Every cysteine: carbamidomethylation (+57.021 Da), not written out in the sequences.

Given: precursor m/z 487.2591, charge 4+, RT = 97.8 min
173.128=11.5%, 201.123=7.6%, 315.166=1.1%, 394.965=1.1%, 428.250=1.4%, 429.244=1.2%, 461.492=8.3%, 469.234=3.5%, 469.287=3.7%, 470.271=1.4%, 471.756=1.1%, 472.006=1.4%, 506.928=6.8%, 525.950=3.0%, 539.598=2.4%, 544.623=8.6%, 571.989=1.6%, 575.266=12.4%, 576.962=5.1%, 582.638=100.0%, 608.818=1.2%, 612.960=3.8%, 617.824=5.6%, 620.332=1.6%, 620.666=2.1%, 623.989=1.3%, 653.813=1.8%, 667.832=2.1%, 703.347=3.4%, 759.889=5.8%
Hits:
1. SLNLLVSHFM(ox)ENERLK - probable
Modifications: oxidation on M10
Monoisotopic mass: 1945.0091 Da
Precursor error: -0.9 ppm
Intensity explained: 73%
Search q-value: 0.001
Protein: Ephexin-1 (Ngef, Q8CHT1)
Residues: 291-306
Taxon: Mus musculus
Precursor neutral mass: 1945.007 Da
Identified fragments: 173.128: a2 | 201.123: b2 | 315.166: b3 | 428.250: b4 | 469.234: y11(3+) | 506.928: y12(3+) | 544.623: y13(3+) | 582.638: y14(3+) | 620.332: y15(3+) | 620.666: y15(3+) 13C | 653.813: y10(2+) | 703.347: y11(2+) | 759.889: y12(2+)

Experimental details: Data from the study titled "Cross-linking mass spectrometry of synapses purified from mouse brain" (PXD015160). The sample analysed here came from Mus musculus. Experimental condition: material: hippocampal synaptosomes; treatment: DSSO cross-linking. Protease used: trypsin. Instrument: LTQ Orbitrap; fragmentation: CID.